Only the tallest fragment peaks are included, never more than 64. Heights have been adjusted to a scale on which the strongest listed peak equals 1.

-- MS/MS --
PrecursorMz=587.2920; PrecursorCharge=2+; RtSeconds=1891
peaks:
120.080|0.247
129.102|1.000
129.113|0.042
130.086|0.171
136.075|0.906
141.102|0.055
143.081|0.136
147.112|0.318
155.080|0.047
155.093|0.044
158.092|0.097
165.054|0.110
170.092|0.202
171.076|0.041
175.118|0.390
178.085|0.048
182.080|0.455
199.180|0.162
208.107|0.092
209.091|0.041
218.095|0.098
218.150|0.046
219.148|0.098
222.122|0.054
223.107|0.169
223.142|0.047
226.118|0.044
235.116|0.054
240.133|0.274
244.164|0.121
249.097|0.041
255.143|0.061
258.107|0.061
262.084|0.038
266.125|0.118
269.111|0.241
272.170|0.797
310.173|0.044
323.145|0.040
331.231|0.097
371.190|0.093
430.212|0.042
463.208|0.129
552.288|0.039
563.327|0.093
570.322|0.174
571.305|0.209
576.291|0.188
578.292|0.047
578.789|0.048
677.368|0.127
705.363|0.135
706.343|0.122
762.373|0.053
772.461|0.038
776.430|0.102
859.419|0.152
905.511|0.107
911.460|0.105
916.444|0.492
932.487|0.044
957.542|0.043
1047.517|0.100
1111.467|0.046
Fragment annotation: y(1) +R (175.118); y(3) +C[Carbamidomethyl]Q (463.208); y(4) +L (576.291); y(5) +W (762.373); y(6) +P (859.419); y(6) 2+ (430.212); y(7) +G (916.444); y(1)-NH3 (158.092); b(2)-H2O (240.133); parent-H2O 2+ (578.292); immonium R (129.113); parent-H2O 2+ isotope (578.789)
Leading candidate: EKGPWLC[Carbamidomethyl]QR (confident, 99%)
Error: -5.6 ppm
Cleavages seen: 6 of 8
Protein: LBH domain containing 2 (Lbhd2, G3UW55)
Residues: 29-37
Taxon: Mus musculus
Residues the ladder does not order: E1-K2, C7-Q8

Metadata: This sample is of Mus musculus origin. Experimental condition: material: male germ cells; fraction: fraction 3. Proteolysis was carried out with trypsin. Fragmentation by HCD; spectra measured on Q Exactive HF.